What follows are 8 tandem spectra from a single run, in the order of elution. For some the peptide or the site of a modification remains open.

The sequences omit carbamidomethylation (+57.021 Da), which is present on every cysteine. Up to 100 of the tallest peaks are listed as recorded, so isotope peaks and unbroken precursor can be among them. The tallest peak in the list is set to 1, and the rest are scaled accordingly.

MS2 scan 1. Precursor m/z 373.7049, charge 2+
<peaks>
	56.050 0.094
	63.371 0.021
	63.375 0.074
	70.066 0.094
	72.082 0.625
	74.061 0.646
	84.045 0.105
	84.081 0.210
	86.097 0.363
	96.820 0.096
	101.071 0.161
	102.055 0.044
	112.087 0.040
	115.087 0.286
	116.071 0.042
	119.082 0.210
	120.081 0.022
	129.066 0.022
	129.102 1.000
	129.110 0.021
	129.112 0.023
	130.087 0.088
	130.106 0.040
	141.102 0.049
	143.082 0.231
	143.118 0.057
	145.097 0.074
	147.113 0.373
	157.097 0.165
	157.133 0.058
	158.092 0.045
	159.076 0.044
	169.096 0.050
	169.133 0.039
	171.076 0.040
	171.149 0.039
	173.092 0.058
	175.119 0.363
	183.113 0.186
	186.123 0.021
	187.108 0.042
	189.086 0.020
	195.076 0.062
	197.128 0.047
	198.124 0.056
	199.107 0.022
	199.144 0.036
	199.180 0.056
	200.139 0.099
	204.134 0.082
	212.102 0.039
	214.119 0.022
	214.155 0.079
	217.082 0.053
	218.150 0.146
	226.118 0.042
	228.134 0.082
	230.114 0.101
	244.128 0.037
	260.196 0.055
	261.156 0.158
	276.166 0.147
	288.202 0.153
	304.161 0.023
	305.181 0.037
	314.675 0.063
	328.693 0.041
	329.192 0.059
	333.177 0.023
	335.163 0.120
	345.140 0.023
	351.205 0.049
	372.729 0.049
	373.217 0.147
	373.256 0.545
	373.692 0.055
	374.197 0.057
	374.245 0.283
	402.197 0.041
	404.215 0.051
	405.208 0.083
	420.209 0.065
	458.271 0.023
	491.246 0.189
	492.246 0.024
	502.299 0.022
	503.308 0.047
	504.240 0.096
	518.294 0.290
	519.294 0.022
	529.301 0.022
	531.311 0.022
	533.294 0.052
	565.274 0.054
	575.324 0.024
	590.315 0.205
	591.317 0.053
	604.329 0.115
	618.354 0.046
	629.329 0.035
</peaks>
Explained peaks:
y1 +K	147.113
y2 +G	204.134
y3 +T	305.181
y4 +S[+27.9949]	420.209
y5 +I	533.294
y6 +A	604.329
b2 +AA	143.082
b3 +A	214.119
y1-H2O	129.102
y1-NH3	130.087
y2-NH3	187.108
y4-H2O	402.197
a2	115.087
a3	186.123
immonium T	74.061
immonium K-NH3	84.081
immonium L/I	86.097
Assignment: AAAIS[+27.9949]TGK - weak or AAAIST[+27.9949]GK - very weak
The doubt is over which residue is modified.

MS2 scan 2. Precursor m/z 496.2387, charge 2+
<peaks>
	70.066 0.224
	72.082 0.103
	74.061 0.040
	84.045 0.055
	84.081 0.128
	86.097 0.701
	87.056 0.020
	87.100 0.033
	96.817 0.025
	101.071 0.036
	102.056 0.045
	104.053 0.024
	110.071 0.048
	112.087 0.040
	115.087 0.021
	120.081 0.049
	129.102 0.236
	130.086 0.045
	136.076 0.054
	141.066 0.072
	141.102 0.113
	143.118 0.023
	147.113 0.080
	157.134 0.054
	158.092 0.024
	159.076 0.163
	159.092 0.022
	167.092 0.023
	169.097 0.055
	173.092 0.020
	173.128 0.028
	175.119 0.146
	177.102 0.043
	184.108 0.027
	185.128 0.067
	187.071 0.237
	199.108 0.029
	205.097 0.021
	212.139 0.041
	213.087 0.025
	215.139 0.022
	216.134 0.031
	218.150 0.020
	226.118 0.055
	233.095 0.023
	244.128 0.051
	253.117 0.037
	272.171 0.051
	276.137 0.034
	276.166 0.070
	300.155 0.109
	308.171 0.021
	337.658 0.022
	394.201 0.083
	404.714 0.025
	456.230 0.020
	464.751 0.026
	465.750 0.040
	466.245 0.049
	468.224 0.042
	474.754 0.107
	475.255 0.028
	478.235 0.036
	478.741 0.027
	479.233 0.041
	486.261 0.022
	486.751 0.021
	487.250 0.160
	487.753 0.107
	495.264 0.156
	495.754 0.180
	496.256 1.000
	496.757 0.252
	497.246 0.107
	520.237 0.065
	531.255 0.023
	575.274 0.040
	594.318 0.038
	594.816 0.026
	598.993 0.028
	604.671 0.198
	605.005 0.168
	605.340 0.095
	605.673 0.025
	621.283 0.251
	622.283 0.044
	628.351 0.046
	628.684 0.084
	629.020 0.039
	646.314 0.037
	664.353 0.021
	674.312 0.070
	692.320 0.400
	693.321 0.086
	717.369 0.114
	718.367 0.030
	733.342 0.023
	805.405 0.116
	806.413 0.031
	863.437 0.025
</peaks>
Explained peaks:
y1 +R	175.119
y2 +T	276.166
y4 +S[+27.9949]E	520.237
y5 +T	621.283
y6 +A	692.320
y7 +I	805.405
b2 +GE	187.071
b3 +I	300.155
y1-NH3	158.092
y6-H2O	674.312
y6-H2O 2+	337.658
y7-H2O 2+	394.201
a2	159.076
immonium T	74.061
immonium E-H2O	84.045
immonium L/I	86.097
immonium E	102.056
immonium R-NH3	112.087
immonium L/I 13C	87.100
y5 13C	622.283
y6 13C	693.321
y7 13C	806.413
Assignment: GEIATS[+27.9949]ETR - strong

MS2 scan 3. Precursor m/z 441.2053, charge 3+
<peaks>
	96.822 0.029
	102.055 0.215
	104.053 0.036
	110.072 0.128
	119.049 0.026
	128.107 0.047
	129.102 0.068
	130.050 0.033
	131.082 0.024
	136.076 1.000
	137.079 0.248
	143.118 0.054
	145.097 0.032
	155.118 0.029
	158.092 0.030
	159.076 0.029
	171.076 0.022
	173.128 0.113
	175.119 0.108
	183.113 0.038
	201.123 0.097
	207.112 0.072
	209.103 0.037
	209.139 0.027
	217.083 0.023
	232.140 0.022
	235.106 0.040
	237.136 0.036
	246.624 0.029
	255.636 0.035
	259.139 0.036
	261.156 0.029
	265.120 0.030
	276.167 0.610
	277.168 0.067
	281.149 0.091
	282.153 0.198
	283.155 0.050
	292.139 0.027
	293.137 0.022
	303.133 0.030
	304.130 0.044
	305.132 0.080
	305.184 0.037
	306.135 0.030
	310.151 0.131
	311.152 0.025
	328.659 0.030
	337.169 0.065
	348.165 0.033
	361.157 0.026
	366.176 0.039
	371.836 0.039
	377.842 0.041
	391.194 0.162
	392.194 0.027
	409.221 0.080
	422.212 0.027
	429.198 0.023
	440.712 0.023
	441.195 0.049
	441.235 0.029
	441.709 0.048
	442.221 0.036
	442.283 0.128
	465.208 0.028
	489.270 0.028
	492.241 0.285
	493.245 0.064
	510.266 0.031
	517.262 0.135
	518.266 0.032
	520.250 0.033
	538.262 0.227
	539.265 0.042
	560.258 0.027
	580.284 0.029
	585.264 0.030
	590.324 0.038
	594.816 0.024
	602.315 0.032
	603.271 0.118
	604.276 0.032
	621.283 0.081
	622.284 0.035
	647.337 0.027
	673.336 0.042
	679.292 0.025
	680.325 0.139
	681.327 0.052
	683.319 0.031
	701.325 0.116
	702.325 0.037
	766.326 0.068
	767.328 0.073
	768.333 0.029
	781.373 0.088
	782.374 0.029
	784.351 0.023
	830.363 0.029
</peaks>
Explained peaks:
y1 +R	175.119
y2 +T	276.167
y3 +D	391.194
y4 +T	492.241
y4 2+	246.624
y5 +E	621.283
y6 +Y	784.351
b3 +TAH	310.151
b4 +V	409.221
b5 +E	538.262
b6 +Y	701.325
b7 +E	830.363
y1-NH3	158.092
y2-NH3	259.139
y5-H2O	603.271
y6-NH3	767.328
b3-H2O	292.139
b5-H2O	520.250
b6-H2O	683.319
a2	145.097
a3	282.153
a5	510.266
int(AH)	209.103
int(HV-CO)	209.139
int(TD)	217.083
int(HV)	237.136
int(HVE-H2O)	348.165
int(HVE)	366.176
immonium E	102.055
immonium H	110.072
immonium Y	136.076
immonium Y 13C	137.079
y2 13C	277.168
a3 13C	283.155
b3 13C	311.152
y3 13C	392.194
y4 13C	493.245
b5 13C	539.265
y5-H2O 13C	604.276
y5 13C	622.284
b6 13C	702.325
y6-NH3 13C	768.333
Assignment: TAHVEYETDTR - very strong

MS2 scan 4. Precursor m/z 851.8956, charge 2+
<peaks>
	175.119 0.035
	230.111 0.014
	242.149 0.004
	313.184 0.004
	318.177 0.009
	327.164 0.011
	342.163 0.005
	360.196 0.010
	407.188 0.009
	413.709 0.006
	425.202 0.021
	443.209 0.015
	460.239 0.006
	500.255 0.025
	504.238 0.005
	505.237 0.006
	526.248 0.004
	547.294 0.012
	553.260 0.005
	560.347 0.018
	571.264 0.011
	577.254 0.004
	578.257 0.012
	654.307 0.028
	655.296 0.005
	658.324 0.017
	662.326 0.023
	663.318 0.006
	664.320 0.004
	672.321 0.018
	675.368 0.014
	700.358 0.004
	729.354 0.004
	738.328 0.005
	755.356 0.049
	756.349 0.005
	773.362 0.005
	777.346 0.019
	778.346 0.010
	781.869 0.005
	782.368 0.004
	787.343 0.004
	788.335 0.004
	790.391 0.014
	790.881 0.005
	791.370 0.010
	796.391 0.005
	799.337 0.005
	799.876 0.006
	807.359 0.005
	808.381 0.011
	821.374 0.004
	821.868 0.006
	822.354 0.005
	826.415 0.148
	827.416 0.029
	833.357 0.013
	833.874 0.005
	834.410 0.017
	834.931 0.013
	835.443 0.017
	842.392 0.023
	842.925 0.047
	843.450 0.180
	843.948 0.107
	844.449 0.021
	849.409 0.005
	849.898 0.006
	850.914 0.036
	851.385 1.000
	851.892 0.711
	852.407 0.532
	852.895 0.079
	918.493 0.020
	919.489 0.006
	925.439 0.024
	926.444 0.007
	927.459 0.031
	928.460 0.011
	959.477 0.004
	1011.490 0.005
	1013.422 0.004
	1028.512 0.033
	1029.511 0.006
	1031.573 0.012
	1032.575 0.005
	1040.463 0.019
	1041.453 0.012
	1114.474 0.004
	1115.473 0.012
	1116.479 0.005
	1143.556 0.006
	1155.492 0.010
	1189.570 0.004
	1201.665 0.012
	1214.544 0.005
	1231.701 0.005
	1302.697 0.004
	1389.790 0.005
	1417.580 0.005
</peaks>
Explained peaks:
y1 +R	175.119
y7	796.391
y8 +E	925.439
y9 +D	1040.463
y10 +D	1155.492
y10 2+	578.257
y12 +FD	1417.580
y13 2+ +R	787.343
b4	547.294
b5 +D	662.326
b6 +D	777.346
prec-H2O 2+	842.392
b6 13C	778.346
y8 13C	926.444
Assignment: KRFDDDEAFQSTSR selected as M+1 - strong

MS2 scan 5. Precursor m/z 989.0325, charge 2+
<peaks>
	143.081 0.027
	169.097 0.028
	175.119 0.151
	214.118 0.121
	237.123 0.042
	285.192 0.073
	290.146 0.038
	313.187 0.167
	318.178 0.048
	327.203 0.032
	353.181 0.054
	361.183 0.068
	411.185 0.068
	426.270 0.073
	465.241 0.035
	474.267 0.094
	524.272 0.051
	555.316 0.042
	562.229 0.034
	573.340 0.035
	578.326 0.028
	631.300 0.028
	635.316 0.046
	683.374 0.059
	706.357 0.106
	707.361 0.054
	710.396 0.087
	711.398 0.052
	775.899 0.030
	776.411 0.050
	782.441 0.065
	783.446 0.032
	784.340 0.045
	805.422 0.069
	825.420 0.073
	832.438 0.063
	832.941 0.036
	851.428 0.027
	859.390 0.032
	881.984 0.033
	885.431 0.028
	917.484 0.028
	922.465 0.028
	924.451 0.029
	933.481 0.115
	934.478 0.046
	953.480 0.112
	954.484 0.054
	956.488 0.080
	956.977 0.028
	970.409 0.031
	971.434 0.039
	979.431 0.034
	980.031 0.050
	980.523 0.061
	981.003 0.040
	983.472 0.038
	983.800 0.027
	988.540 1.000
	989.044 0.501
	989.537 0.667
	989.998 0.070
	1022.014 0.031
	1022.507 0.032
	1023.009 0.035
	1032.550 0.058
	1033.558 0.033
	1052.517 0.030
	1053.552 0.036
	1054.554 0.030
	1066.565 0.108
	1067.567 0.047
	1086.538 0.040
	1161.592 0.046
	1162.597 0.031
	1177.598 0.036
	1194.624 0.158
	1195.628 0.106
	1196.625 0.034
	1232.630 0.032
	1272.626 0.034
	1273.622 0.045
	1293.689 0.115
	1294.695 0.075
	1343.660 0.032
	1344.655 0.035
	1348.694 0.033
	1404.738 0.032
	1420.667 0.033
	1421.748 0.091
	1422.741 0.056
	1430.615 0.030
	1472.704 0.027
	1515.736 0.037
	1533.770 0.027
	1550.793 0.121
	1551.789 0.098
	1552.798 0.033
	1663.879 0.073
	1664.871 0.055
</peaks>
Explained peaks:
y1 +R	175.119
y2 +D	290.146
y3 +A	361.183
y4 +L	474.267
y5 +V	573.340
y6 +H	710.396
y7 +D	825.420
y8 +Q	953.480
y9 +L	1066.565
y10 +Q	1194.624
y11 +V	1293.689
y12 +Q	1421.748
y13 +E	1550.793
y13 2+	775.899
y14 +I	1663.879
y14 2+	832.438
y15 2+ +V	881.984
b2 +AA	143.081
b3 +A	214.118
b4 +V	313.187
b5 +I	426.270
b6 +E	555.316
b7 +Q	683.374
b8 +V	782.441
y10-NH3	1177.598
y13-NH3	1533.770
a4	285.192
y6 13C	711.398
b8 13C	783.446
y14 2+ 13C	832.941
y8 13C	954.484
y9 13C	1067.567
y10 13C	1195.628
y10 13C2	1196.625
y11 13C	1294.695
y12 13C	1422.741
y13 13C	1551.789
y13 13C2	1552.798
y14 13C	1664.871
Assignment: AAAVIEQVQLQDHVLADR selected as M+1 - very strong

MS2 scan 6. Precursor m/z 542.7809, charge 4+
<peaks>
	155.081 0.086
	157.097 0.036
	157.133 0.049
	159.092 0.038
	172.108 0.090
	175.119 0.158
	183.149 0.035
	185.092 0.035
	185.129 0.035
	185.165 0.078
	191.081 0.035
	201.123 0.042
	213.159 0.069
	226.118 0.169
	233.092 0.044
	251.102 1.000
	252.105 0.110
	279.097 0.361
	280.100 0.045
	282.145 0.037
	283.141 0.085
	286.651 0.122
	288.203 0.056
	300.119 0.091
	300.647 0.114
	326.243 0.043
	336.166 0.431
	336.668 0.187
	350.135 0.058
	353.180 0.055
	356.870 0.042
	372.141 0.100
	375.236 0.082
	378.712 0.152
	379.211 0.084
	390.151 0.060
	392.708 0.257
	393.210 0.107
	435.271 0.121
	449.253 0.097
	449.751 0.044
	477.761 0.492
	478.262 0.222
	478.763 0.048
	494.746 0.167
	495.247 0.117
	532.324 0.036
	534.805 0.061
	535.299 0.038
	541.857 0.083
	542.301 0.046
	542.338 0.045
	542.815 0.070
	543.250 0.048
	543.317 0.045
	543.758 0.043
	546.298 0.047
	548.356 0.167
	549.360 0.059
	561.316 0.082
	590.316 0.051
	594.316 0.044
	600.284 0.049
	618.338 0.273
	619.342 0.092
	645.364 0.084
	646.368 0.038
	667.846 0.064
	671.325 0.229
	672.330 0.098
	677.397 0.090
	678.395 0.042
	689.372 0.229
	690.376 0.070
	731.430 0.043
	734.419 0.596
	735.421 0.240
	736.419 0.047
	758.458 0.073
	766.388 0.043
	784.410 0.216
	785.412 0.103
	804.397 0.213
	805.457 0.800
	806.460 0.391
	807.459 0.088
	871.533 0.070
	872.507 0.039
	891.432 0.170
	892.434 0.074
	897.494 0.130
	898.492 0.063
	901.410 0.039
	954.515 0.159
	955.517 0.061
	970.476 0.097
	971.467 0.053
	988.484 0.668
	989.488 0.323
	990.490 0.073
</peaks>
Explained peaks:
y1 +R	175.119
y3 +TV	375.236
y4 +W	561.316
y5 +G	618.338
y6 +A	689.372
y7 +D	804.397
y8 +S	891.432
y9 +P	988.484
y9 2+	494.746
b3 +HDH	390.151
b5 +PL	600.284
b5 2+	300.647
b6 +A	671.325
b6 2+	336.166
b7 +I	784.410
b7 2+	392.708
b8 +L	897.494
b8 2+	449.253
b9 +G	954.515
b9 2+	477.761
b11 2+ +PQ	590.316
y9-H2O	970.476
b3-H2O	372.141
int(GP)	155.081
int(PS-CO)	157.097
int(LA-CO)	157.133
int(PS)	185.092
int(LA)	185.129
int(TV)	201.123
int(PQ)	226.118
int(GPQ)	283.141
int(PSD)	300.119
immonium W	159.092
b6 2+ 13C	336.668
b7 2+ 13C	393.210
b8 2+ 13C	449.751
b9 2+ 13C	478.262
b9 2+ 13C2	478.763
y9 2+ 13C	495.247
y5 13C	619.342
b6 13C	672.330
y6 13C	690.376
b7 13C	785.412
y8 13C	892.434
b8 13C	898.492
b9 13C	955.517
y9 13C	989.488
y9 13C2	990.490
Assignment: HDHPLAILGPQPSDAGWTVR selected as M+1 - very strong

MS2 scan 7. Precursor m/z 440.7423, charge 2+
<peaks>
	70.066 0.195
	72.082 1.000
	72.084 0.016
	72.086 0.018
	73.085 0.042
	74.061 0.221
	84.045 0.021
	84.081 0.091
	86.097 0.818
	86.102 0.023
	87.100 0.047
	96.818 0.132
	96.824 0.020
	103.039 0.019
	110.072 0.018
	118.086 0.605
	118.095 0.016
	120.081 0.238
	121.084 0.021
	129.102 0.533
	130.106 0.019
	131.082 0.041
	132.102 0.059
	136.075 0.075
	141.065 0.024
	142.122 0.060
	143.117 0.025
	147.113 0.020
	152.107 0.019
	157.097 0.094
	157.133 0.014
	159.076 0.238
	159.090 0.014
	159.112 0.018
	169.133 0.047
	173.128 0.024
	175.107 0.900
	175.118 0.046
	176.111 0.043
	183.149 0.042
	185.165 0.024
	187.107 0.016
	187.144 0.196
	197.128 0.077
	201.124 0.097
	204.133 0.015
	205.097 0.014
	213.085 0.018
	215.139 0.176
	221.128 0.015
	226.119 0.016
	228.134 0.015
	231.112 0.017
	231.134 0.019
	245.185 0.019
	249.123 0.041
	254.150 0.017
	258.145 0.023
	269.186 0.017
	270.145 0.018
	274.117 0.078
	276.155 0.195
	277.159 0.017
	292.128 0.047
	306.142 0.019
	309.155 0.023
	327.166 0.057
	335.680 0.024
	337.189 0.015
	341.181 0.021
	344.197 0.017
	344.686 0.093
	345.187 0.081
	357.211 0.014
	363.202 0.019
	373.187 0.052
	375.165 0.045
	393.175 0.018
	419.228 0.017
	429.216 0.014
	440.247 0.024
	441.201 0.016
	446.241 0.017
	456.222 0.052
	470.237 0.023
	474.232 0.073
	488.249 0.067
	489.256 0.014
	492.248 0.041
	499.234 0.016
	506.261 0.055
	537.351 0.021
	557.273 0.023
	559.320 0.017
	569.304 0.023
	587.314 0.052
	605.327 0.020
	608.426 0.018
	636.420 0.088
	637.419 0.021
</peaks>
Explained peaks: none made
Assignment: none found

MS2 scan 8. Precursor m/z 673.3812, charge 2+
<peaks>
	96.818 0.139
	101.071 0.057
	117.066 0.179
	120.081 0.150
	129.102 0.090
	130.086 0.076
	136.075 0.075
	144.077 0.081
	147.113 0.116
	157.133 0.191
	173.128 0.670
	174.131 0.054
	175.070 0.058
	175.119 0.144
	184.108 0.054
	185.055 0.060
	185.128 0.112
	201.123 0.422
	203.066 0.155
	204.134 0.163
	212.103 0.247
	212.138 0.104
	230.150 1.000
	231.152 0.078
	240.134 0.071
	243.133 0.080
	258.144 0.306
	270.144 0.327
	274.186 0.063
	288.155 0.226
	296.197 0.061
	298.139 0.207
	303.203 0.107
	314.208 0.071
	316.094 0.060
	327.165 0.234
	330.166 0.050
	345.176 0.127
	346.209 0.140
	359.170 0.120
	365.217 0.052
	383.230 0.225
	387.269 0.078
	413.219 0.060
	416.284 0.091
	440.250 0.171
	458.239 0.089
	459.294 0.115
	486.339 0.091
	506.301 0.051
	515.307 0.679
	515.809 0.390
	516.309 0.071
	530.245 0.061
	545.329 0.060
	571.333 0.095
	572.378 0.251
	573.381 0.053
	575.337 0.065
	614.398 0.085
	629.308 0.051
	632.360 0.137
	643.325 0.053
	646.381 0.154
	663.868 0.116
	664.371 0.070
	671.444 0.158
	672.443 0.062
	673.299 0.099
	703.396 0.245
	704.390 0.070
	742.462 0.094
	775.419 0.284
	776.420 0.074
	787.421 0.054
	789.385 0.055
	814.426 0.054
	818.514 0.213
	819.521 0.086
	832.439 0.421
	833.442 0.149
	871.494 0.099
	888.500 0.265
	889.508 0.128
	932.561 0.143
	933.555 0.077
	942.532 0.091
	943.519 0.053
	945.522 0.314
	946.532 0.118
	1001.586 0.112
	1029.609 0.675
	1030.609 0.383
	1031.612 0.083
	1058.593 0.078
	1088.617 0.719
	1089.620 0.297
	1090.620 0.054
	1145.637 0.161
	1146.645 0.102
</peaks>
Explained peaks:
y1 +K	147.113
y4 +GAA	346.209
y5 +I	459.294
y6 +I	572.378
y7 +V	671.444
y8 +F	818.514
y9 +N	932.561
y10 +P	1029.609
y10 2+	515.307
b2 +DS	203.066
y1-H2O	129.102
y1-NH3	130.086
y2-NH3	201.123
b2-H2O	185.055
b3-H2O	298.139
a2	175.070
a3	288.155
prec-H2O 2+	663.868
int(PNF)	359.170
int(PNFV)	458.239
immonium F	120.081
y10 2+ 13C	515.809
y10 2+ 13C2	516.309
y6 13C	573.381
prec-H2O 2+ 13C	664.371
y7 13C	672.443
y8 13C	819.521
y10 13C	1030.609
y10 13C2	1031.612
Assignment: DSLPNFVIIGAAK selected as M+1 - very strong

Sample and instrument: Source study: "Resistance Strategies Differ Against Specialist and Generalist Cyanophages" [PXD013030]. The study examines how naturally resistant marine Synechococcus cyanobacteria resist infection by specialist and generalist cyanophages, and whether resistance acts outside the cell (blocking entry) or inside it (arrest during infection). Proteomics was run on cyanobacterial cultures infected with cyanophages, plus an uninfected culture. enzyme=trypsin. The mass spectrometer used was Q Exactive, with HCD as the fragmentation method.